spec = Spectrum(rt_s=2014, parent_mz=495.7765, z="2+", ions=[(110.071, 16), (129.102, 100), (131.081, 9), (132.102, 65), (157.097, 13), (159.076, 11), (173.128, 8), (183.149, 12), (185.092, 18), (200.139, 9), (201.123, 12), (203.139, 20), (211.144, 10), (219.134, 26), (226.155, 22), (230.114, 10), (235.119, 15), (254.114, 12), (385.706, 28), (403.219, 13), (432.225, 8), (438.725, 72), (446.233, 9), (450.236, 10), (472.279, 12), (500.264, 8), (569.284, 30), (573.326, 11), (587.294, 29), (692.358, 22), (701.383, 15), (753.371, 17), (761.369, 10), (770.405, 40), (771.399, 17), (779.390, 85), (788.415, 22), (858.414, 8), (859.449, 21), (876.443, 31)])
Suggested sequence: KTLETQSAL [99%]
Chemical formula: C42H75N11O16; Monoisotopic mass: 989.5393 Da; Species: Homo sapiens; Measured neutral mass: 989.538 Da; Residues the ladder does not order: K1-E4
Annotated peaks: 132.10 [y1]; 203.14 [y2]; 472.28 [b4]; 573.33 [b5]; 701.38 [b6]; 788.42 [b7]; 859.45 [b8]; 770.41 [b7-18]; 385.71 [b7-18^2]

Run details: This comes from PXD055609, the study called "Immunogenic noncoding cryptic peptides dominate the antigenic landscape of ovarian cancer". The sample originates from Homo sapiens. Conditions of this sample: clinical group: metastatic ovarian cancer; extract: HLA class I immunopeptidome. No protease step here; the peptides were measured undigested. Tandem mass spectra were obtained on Orbitrap Eclipse by means of HCD fragmentation.